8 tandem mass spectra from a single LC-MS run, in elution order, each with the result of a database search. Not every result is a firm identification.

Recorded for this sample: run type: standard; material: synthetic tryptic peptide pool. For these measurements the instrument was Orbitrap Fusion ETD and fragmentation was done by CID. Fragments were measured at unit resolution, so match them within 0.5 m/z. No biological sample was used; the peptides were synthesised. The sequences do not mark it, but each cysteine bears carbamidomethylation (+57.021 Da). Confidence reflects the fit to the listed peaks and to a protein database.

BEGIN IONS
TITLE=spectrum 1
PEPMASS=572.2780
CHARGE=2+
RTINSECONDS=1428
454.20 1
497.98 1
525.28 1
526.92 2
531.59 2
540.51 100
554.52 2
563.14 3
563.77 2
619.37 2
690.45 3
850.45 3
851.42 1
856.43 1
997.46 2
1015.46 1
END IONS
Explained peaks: y3+ 454.20, b5+ 619.37, b6+ 690.45, b7+ 850.45, b8+ 997.46, precursor-H2O++ 563.14, b7+ isotope 851.42
Shortlist:
- MRAFLACM(+15.99)K (highly likely)
Calculated monoisotopic mass: 1142.5399 Da | Error: +1.4 ppm

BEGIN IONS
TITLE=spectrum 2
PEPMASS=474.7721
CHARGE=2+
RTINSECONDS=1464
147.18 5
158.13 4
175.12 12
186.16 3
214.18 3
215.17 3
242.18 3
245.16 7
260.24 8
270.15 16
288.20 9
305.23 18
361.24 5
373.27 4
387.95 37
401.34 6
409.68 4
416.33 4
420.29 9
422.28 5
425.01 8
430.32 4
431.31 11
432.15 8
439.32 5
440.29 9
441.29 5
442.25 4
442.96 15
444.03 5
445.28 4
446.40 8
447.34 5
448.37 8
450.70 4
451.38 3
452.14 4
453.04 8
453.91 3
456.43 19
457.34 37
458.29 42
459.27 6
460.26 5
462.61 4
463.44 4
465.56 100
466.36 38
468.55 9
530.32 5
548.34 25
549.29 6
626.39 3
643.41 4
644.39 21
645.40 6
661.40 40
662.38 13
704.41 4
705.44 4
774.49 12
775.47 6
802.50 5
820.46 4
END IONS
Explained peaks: y3+ 305.23, y4+ 420.29, y5+ 548.34, y6+ 661.40, y7+ 774.49, y7++ 387.95, y8++ 431.31, b2+ 175.12, b3+ 288.20, b4+ 401.34, b6+ 644.39, b8+ 802.50, y5-H2O+ 530.32, y6-H2O+ 643.41, b3-H2O+ 270.15, b6-H2O+ 626.39, a3+ 260.24, a4+ 373.27, precursor-H2O++ 465.56, y5+ isotope 549.29, b6+ isotope 645.40, y6+ isotope 662.38, y7+ isotope 775.47
Shortlist:
- SSIIKDGTK (almost certain)
Calculated monoisotopic mass: 947.5288 Da | Error: +0.9 ppm

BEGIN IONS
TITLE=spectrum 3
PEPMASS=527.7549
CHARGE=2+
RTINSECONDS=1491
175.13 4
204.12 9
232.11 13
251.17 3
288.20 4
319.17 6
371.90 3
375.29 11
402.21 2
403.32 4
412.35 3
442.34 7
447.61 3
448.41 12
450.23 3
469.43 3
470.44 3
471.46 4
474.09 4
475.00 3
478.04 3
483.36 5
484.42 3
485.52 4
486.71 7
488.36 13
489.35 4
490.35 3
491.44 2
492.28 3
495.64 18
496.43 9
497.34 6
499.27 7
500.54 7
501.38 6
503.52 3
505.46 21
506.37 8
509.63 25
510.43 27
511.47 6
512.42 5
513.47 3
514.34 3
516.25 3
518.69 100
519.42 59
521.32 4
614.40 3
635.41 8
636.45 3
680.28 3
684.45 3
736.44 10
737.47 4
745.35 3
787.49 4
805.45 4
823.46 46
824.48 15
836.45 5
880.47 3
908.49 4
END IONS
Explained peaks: y1+ 175.13, y2+ 288.20, y3+ 375.29, y4+ 488.36, y5+ 635.41, y6+ 736.44, y7+ 823.46, b2+ 232.11, b3+ 319.17, b6+ 680.28, b8+ 880.47, y7-H2O+ 805.45, b4-H2O+ 402.21, a2+ 204.12, precursor-H2O++ 518.69, y4+ isotope 489.35, y5+ isotope 636.45, y6+ isotope 737.47, y7+ isotope 824.48
Shortlist:
- CASTM(+15.99)LSLR (almost certain)
Calculated monoisotopic mass: 1053.4947 Da | Error: +0.5 ppm

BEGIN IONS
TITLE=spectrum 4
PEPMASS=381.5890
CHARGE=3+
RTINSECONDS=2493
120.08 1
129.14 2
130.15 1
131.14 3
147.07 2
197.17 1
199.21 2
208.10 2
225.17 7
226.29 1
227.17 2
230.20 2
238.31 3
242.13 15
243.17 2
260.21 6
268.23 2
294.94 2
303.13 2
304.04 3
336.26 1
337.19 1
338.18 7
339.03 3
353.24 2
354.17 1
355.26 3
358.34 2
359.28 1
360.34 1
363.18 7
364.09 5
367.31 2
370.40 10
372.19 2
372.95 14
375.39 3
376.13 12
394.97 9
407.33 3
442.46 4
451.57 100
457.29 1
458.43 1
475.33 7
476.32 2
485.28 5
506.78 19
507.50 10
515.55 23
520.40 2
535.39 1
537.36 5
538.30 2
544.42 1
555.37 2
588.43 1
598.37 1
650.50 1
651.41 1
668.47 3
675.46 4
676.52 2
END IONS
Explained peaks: y1+ 147.07, y4+ 475.33, y6+ 675.46, y7++ 394.97, y8++ 451.57, y9++ 515.55, b2+ 242.13, b3+ 355.26, b5+ 555.37, b6+ 668.47, y1-H2O+ 129.14, b2-NH3+ 225.17, b5-H2O+ 537.36, y9-NH3++ or y9-H2O++ 506.78, y4+ isotope 476.32, y6+ isotope 676.52
Shortlist:
- LQLLSLVTKK (almost certain)
Calculated monoisotopic mass: 1141.7434 Da | Error: +1.5 ppm

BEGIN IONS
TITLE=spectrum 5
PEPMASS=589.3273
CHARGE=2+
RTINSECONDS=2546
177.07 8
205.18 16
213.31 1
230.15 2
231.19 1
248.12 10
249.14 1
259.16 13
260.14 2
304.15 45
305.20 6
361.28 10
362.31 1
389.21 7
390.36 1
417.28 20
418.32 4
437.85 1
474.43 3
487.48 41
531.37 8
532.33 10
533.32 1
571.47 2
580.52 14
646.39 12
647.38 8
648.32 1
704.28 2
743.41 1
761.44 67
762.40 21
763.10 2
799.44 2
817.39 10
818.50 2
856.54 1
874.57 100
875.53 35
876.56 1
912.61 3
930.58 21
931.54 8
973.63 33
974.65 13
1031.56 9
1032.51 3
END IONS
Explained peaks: none
Shortlist: unknown

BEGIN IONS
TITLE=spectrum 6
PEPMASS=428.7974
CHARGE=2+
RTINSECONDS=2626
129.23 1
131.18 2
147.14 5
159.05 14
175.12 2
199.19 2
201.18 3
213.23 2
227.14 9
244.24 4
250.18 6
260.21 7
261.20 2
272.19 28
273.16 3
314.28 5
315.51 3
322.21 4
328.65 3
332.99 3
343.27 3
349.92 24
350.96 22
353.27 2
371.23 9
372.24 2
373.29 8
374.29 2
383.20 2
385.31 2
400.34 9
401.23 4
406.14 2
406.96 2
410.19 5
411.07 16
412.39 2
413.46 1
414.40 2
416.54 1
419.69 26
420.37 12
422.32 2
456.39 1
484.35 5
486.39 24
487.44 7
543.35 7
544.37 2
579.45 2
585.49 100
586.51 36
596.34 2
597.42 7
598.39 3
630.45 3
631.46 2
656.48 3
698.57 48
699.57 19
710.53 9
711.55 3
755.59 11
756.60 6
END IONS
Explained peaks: y1+ 147.14, y2+ 260.21, y3+ 373.29, y4+ 486.39, y5+ 585.49, y6+ 698.57, y6++ 349.92, b2+ 159.05, b3+ 272.19, b4+ 371.23, b5+ 484.35, b6+ 597.42, b7+ 710.53, b6-H2O+ 579.45, a2+ 131.18, a4+ 343.27, precursor-H2O++ 419.69, b4+ isotope 372.24, y3+ isotope 374.29, y4+ isotope 487.44, y5+ isotope 586.51, b6+ isotope 598.39, y6+ isotope 699.57, b7+ isotope 711.55
Shortlist:
- ASLVLILK (highly likely)
Calculated monoisotopic mass: 855.5793 Da | Error: +1.1 ppm

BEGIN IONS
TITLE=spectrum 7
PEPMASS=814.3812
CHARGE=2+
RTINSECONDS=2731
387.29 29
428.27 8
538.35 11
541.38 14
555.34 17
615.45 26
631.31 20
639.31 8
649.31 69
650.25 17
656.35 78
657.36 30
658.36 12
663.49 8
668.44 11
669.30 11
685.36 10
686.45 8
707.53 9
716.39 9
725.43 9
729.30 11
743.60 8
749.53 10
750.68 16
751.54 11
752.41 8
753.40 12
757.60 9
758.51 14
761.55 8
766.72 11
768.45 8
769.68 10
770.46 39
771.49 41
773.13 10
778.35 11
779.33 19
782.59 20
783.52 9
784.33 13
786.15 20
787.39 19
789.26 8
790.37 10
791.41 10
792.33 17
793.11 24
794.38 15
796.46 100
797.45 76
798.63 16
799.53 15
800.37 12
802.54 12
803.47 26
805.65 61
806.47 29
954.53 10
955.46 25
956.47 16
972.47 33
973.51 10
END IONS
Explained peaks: none
Shortlist: no peptide assigned

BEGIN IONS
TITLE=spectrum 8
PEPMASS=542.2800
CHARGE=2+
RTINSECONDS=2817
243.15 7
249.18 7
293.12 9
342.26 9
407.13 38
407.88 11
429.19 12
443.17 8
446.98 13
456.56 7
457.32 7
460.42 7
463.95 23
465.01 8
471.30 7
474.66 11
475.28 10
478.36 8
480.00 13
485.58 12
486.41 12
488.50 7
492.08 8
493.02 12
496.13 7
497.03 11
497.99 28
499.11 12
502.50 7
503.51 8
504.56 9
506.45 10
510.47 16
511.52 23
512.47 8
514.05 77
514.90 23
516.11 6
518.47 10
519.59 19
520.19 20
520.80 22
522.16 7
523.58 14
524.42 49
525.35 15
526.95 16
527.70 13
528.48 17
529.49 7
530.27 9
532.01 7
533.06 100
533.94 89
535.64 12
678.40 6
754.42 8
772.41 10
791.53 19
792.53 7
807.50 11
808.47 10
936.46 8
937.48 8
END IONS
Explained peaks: none
Shortlist: no peptide assigned